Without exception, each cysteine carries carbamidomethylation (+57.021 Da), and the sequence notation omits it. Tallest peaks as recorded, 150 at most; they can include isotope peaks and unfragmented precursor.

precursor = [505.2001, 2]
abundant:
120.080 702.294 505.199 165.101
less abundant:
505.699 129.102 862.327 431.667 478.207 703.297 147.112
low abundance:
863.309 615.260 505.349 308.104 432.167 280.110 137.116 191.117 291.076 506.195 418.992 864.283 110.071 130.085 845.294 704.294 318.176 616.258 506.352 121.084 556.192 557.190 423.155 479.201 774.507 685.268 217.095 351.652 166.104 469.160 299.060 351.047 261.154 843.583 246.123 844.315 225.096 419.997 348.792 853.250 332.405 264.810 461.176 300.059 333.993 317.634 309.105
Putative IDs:
- FCSHCGNK - 0.99
Mods: only the fixed ones
Bonds covered: 7 of 7
Order taken from the database: none
Marked peaks:
147.112  y1
261.154  y2
318.176  y3
478.207  y4
615.260  y5
702.294  y6
351.652  y6++
862.327  y7
431.667  y7++
308.104  b2
129.102  y1-H2O
130.085  y1-NH3
461.176  y4-NH3
685.268  y6-NH3
844.315  y7-H2O
845.294  y7-NH3
423.155  y7-NH3++
280.110  a2
505.199  parent++
225.096  internal SH
469.160  internal HCGN
110.071  imm H
120.080  imm F
121.084  imm F 13C
309.105  b2 13C
432.167  y7++ 13C
505.699  parent++ 13C
616.258  y5 13C
703.297  y6 13C
704.294  y6 13C2

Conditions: The sample was prepared from Homo sapiens. Sample details: extract: whole proteome; method: triplex SILAC (light/medium/heavy), basic reversed-phase fractionation, Q Exactive; silac mix: light lenalidomide 1 uM, medium lenalidomide 10 uM, heavy DMSO; fraction: 23. The fragments were produced by HCD.